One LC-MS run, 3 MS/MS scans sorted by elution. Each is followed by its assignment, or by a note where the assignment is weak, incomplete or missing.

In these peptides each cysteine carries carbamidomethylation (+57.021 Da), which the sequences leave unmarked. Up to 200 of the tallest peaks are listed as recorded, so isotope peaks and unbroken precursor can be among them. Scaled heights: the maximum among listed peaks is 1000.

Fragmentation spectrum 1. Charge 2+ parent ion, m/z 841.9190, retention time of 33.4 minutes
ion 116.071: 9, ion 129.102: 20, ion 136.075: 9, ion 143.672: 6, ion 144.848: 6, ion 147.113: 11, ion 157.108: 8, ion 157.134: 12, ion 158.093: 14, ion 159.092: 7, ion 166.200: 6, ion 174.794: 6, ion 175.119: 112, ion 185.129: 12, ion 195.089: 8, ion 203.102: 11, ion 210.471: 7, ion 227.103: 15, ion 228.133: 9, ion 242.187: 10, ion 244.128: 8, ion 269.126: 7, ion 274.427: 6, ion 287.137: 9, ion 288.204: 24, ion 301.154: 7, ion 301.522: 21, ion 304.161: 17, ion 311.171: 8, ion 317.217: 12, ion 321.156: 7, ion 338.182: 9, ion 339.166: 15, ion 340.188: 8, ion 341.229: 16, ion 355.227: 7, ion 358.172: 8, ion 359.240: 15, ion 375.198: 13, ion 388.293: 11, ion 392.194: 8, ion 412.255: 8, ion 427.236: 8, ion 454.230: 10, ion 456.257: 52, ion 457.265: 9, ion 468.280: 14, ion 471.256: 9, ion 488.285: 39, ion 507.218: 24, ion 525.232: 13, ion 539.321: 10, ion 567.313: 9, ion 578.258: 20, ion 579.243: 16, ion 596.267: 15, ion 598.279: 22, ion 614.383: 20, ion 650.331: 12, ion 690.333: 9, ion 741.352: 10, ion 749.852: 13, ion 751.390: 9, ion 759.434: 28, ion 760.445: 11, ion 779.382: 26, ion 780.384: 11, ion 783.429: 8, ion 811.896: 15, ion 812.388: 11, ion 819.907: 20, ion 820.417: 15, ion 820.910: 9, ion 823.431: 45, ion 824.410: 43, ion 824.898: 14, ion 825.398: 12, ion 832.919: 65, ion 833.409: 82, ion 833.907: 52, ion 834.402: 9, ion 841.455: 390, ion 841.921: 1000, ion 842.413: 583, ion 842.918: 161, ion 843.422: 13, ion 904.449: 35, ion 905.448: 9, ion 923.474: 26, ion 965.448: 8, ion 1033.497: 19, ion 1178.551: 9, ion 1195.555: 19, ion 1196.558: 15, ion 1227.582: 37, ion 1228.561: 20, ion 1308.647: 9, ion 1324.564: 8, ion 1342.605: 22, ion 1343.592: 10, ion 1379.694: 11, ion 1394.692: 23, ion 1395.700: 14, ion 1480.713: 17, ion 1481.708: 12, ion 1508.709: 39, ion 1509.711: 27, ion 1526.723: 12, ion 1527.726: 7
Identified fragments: none made
Peptide matches: no peptide assigned

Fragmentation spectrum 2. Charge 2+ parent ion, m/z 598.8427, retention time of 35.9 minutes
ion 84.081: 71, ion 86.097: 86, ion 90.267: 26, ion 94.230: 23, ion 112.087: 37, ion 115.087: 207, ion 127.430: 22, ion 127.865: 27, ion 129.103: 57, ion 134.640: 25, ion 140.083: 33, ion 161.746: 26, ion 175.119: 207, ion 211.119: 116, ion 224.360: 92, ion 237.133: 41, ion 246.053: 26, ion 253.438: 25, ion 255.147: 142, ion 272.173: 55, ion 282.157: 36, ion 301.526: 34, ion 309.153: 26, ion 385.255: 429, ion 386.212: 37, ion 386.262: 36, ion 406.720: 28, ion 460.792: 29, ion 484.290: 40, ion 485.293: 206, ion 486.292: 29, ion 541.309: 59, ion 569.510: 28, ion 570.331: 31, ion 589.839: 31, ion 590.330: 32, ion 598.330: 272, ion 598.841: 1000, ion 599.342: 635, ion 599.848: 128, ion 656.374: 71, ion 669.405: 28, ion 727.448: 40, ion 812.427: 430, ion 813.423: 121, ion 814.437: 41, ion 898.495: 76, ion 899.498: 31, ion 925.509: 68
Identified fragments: none made
Peptide matches: not identified

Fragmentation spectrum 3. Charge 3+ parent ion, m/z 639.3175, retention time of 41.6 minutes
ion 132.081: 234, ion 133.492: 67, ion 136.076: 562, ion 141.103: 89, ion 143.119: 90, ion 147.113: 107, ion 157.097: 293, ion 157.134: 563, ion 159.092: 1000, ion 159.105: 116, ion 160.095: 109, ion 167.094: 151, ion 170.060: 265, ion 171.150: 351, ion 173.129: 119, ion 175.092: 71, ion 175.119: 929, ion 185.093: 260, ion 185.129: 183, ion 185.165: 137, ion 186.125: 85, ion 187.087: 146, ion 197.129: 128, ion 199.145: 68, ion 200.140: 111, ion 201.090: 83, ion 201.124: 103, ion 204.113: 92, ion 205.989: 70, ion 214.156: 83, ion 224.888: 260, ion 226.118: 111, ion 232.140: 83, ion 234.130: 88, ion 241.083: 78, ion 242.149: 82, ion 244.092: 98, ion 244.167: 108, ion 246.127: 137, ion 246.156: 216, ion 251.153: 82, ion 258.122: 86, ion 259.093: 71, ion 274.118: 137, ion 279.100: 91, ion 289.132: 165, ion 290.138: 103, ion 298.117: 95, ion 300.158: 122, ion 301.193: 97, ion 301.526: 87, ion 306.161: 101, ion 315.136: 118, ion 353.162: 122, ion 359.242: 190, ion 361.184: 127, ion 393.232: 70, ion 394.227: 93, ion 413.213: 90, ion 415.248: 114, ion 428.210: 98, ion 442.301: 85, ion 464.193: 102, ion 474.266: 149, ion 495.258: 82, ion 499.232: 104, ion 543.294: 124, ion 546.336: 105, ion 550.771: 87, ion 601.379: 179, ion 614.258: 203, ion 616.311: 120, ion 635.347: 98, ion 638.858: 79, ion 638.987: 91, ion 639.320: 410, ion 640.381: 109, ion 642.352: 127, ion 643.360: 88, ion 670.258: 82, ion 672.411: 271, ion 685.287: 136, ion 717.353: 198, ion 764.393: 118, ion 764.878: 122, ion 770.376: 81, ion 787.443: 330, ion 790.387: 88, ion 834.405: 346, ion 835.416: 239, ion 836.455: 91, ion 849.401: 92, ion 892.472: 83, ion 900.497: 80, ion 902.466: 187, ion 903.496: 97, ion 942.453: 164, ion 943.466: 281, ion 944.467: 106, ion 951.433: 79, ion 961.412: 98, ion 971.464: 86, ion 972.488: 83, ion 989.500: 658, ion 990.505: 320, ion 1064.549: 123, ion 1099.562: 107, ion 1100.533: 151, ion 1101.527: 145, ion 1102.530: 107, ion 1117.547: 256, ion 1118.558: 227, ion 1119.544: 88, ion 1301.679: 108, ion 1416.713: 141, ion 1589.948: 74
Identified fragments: none made
Peptide matches: unidentified

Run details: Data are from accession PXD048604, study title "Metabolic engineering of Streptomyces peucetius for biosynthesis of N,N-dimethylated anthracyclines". The sample was prepared from Streptomyces peucetius subsp. caesius. The protease here was trypsin. Which instrument and fragmentation? Q Exactive HF and HCD.